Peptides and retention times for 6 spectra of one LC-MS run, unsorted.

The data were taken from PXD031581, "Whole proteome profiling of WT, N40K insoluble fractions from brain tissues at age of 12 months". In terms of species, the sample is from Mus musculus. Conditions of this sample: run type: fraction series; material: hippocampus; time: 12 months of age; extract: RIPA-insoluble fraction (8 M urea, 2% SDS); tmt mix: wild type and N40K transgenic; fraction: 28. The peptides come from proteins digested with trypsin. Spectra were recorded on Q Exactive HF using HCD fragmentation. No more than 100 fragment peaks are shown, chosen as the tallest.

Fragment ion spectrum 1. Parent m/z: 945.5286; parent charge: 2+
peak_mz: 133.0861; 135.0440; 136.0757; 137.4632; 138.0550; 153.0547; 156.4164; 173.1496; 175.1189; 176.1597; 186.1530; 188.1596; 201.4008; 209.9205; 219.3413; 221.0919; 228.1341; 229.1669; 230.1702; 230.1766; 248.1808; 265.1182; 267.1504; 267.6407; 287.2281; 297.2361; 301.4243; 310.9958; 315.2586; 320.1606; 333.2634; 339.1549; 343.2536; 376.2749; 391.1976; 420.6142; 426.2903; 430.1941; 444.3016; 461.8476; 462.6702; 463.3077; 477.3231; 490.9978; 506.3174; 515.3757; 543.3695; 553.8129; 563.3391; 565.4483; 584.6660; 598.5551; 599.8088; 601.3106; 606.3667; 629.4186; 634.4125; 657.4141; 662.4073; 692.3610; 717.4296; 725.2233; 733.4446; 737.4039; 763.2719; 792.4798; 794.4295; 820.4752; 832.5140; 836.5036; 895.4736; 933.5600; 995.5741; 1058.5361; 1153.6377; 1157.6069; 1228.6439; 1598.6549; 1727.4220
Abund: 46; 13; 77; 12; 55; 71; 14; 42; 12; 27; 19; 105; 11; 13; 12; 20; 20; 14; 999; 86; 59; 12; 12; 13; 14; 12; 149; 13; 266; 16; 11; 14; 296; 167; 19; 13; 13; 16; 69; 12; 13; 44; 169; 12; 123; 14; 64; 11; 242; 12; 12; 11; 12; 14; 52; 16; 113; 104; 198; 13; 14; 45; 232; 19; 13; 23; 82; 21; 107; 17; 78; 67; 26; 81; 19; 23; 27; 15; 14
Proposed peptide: (tmt)-IYGVAVYTGMETK(tmt)
Conf.: 99%
Assigned peaks:
- 136.0757: immonium Y
- 221.0919: int(YG)
- 228.1341: int(GVA)
- 230.1702: tag ion
- 265.1182: int(YT)
- 315.2586: a1
- 320.1606: int(YGV)
- 343.2536: b1
- 376.2749: y1
- 391.1976: int(YGVA)
- 477.3231: y2
- 506.3174: b2
- 563.3391: b3
- 606.3667: y3
- 634.4125: a4
- 662.4073: b4
- 733.4446: b5
- 737.4039: y4
- 794.4295: y5
- 832.5140: b6
- 895.4736: y6
- 995.5741: b7
- 1058.5361: y7
- 1153.6377: b9
- 1157.6069: y8
- 1228.6439: y9
Elution time: 84.5 minutes

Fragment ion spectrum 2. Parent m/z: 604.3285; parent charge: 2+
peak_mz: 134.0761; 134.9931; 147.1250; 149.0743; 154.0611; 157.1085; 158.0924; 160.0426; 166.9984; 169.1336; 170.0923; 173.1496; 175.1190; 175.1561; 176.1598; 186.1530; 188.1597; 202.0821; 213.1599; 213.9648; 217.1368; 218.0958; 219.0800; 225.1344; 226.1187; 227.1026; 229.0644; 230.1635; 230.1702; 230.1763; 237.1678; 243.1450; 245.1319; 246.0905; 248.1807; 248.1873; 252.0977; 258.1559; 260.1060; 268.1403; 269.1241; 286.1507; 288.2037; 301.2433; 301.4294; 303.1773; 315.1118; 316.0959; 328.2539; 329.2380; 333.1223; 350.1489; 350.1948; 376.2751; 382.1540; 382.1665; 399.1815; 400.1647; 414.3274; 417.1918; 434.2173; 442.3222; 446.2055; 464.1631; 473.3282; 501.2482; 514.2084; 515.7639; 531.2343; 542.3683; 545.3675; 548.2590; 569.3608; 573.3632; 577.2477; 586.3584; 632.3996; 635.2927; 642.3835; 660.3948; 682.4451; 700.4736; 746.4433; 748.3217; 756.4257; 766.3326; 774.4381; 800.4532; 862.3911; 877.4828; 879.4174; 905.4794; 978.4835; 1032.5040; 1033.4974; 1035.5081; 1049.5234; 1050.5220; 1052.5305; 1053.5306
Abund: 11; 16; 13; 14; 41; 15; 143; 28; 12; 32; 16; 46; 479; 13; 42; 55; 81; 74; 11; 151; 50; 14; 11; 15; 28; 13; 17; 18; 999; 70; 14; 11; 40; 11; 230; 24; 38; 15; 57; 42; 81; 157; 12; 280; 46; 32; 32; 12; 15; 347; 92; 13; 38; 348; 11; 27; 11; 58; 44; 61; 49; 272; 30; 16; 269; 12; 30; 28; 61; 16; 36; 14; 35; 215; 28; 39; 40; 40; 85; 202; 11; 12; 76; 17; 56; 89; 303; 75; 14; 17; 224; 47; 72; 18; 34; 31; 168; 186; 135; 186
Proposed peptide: (tmt)-VLMSNMQR
Conf.: 99%
Assigned peaks:
- 157.1085: y1-H2O
- 158.0924: y1-NH3
- 175.1190: y1
- 202.0821: int(SN)
- 217.1368: int(LM-CO)
- 218.0958: int(NM-CO)
- 219.0800: int(MS)
- 230.1702: tag ion
- 245.1319: int(LM)
- 246.0905: int(NM)
- 260.1060: int(MQ)
- 286.1507: y2-NH3
- 301.2433: a1
- 303.1773: y2
- 315.1118: int(MSN-H2O)
- 329.2380: b1
- 333.1223: int(MSN)
- 414.3274: a2
- 417.1918: y3-NH3
- 434.2173: y3
- 442.3222: b2
- 446.2055: int(LMSN)
- 464.1631: int(MSNM)
- 531.2343: y4-NH3
- 545.3675: a3
- 548.2590: y4
- 573.3632: b3
- 632.3996: a4
- 635.2927: y5
- 642.3835: b4-H2O
- 660.3948: b4
- 746.4433: a5
- 748.3217: y6-H2O
- 756.4257: b5-H2O
- 766.3326: y6
- 774.4381: b5
- 862.3911: y7-NH3
- 877.4828: a6
- 879.4174: y7
- 905.4794: b6
Elution time: 37.4 minutes

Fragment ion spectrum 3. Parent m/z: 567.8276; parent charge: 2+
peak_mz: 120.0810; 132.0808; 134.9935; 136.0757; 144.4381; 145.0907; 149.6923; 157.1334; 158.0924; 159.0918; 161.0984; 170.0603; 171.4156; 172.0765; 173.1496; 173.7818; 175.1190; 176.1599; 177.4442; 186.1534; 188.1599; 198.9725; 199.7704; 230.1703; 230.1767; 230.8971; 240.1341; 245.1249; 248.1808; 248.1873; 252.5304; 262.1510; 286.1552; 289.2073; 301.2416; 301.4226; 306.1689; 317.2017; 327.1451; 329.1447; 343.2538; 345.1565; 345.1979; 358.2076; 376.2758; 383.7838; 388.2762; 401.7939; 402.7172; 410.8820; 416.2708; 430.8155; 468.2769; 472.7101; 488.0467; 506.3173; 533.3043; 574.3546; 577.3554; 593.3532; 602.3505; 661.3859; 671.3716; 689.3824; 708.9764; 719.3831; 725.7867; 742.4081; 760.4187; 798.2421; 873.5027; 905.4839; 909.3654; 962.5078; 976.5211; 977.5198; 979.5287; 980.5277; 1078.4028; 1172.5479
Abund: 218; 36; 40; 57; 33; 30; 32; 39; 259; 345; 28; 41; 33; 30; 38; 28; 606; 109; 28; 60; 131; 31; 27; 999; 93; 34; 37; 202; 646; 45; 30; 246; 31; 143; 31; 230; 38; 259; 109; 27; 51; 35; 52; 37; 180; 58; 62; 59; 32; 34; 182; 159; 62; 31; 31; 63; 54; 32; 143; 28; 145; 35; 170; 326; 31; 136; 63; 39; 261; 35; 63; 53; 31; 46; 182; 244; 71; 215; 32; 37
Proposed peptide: (tmt)-SVWSALSR
Conf.: 99%
Assigned peaks:
- 158.0924: y1-NH3
- 159.0918: immonium W
- 175.1190: y1
- 230.1703: tag ion
- 245.1249: y2-NH3
- 262.1510: y2
- 289.2073: a1
- 317.2017: b1
- 327.1451: int(WSA-H2O)
- 345.1565: int(WSA)
- 358.2076: y3-NH3
- 388.2762: a2
- 416.2708: b2
- 533.3043: y5
- 574.3546: a3
- 602.3505: b3
- 661.3859: a4
- 671.3716: b4-H2O
- 689.3824: b4
- 719.3831: y6
- 742.4081: b5-H2O
- 760.4187: b5
- 873.5027: b6
Elution time: 54.2 minutes

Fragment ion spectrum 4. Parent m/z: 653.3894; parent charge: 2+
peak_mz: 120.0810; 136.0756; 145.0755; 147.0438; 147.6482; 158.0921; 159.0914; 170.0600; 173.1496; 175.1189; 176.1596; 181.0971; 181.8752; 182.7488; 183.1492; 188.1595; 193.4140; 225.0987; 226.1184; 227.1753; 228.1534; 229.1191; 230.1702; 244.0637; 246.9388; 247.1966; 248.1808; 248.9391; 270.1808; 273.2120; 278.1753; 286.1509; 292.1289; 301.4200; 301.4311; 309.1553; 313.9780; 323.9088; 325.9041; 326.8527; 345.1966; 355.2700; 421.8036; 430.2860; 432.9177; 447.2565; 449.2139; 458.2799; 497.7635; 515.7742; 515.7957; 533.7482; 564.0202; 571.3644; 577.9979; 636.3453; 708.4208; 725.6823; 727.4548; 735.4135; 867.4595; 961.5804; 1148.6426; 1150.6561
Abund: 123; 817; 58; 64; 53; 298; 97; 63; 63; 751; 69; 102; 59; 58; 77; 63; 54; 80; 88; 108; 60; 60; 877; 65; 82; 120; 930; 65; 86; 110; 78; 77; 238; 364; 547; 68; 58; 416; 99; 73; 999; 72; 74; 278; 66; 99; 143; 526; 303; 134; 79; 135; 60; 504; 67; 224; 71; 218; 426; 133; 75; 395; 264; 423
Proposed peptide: (tmt)-DLLVGIYQR
Conf.: 99%
Assigned peaks:
- 136.0756: immonium Y
- 158.0921: y1-NH3
- 175.1189: y1
- 227.1753: int(LL)
- 230.1702: tag ion
- 270.1808: int(LVG)
- 286.1509: y2-NH3
- 292.1289: int(YQ)
- 345.1966: b1
- 430.2860: a2
- 449.2139: y3-NH3
- 458.2799: b2
- 571.3644: b3
- 636.3453: y5
- 727.4548: b5
- 735.4135: y6
- 961.5804: y8
Elution time: 77.1 minutes

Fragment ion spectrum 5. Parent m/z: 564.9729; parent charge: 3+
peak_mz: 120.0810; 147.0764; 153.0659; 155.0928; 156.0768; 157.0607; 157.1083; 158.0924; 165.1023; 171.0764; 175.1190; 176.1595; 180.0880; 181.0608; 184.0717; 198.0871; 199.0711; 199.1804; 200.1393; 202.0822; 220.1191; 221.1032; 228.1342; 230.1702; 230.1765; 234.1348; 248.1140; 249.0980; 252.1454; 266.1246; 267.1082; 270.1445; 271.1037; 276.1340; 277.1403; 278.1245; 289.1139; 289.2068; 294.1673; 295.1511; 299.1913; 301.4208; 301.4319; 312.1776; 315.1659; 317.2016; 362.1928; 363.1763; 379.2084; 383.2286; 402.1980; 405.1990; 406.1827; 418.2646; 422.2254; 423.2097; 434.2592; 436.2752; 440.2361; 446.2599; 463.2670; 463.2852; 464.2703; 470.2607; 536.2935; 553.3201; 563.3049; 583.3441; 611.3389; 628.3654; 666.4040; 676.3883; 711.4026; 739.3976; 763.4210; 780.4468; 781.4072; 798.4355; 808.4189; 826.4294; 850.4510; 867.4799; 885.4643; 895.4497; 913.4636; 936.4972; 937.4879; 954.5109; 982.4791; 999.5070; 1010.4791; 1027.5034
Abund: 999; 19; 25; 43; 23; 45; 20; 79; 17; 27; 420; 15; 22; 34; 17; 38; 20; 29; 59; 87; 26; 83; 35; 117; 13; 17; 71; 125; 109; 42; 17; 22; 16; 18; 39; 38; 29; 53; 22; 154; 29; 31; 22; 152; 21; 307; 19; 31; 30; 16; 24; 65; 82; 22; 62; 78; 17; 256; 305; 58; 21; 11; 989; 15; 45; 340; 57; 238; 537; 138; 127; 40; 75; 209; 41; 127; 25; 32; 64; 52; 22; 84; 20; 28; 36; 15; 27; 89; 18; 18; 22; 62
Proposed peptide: (tmt)-SFFQSSNLIQHR
Conf.: 99%
Assigned peaks:
- 120.0810: immonium F
- 157.1083: y1-H2O
- 158.0924: y1-NH3
- 175.1190: y1
- 184.0717: int(SN-H2O)
- 200.1393: int(NL-CO)
- 202.0822: int(SN)
- 228.1342: int(NL)
- 230.1702: tag ion
- 266.1246: int(QH)
- 271.1037: int(SSN-H2O)
- 276.1340: int(FQ)
- 289.1139: int(SSN)
- 289.2068: a1
- 294.1673: y2-H2O
- 295.1511: y2-NH3
- 312.1776: y2
- 315.1659: int(SNL)
- 317.2016: b1
- 379.2084: int(IQH)
- 402.1980: int(SSNL)
- 422.2254: y3-H2O
- 423.2097: y3-NH3
- 436.2752: a2
- 440.2361: y3
- 446.2599: b2-H2O
- 464.2703: b2
- 536.2935: y4-NH3
- 553.3201: y4
- 583.3441: a3
- 611.3389: b3
- 666.4040: y5
- 711.4026: a4
- 739.3976: b4
- 763.4210: y6-NH3
- 780.4468: y6
- 798.4355: a5
- 808.4189: b5-H2O
- 826.4294: b5
- 850.4510: y7-NH3
- 867.4799: y7
- 885.4643: a6
- 895.4497: b6-H2O
- 913.4636: b6
- 936.4972: y8-H2O
- 937.4879: y8-NH3
- 954.5109: y8
- 999.5070: a7
- 1010.4791: b7-NH3
- 1027.5034: b7
Elution time: 55.6 minutes

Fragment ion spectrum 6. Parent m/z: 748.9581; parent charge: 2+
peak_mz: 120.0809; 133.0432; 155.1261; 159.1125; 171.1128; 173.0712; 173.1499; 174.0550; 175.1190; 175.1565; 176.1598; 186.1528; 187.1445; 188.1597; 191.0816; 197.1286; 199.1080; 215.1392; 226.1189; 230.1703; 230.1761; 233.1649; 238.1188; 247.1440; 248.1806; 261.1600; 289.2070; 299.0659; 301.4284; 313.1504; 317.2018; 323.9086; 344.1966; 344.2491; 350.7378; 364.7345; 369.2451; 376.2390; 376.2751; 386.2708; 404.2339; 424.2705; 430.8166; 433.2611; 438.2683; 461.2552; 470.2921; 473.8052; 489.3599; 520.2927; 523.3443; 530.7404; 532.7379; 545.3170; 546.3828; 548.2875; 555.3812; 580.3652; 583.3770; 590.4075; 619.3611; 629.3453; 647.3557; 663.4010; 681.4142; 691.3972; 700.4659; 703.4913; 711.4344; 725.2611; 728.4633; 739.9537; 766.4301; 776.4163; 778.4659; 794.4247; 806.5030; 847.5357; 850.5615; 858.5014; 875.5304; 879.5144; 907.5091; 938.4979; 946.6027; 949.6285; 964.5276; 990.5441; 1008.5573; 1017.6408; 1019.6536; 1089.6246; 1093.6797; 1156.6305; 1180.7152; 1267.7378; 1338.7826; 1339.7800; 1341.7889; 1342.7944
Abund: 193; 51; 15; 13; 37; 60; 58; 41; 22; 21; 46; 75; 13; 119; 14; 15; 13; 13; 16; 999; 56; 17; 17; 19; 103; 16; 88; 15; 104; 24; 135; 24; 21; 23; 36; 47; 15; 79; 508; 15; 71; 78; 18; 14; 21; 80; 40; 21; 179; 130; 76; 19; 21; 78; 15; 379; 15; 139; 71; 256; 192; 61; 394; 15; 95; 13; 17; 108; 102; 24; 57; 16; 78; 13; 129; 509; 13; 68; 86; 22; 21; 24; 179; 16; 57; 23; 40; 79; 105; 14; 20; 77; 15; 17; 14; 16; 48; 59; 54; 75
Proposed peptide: (tmt)-SSGSVFITLK(tmt)
Conf.: 99%
Assigned peaks:
- 120.0809: immonium F
- 187.1445: int(IT-CO)
- 197.1286: int(IT-H2O)
- 215.1392: int(IT)
- 230.1703: tag ion
- 233.1649: int(FI-CO)
- 247.1440: int(VF)
- 261.1600: int(FI)
- 289.2070: a1
- 317.2018: b1
- 376.2390: a2
- 376.2751: y1
- 404.2339: b2
- 433.2611: a3
- 461.2552: b3
- 489.3599: y2
- 520.2927: a4
- 548.2875: b4
- 590.4075: y3
- 619.3611: a5
- 629.3453: b5-H2O
- 647.3557: b5
- 703.4913: y4
- 739.9537: prec-H2O++
- 766.4301: a6
- 776.4163: b6-H2O
- 794.4247: b6
- 850.5615: y5
- 879.5144: a7
- 907.5091: b7
- 949.6285: y6
- 990.5441: b8-H2O
- 1008.5573: b8
- 1093.6797: y8
- 1180.7152: y9
Elution time: 77.3 minutes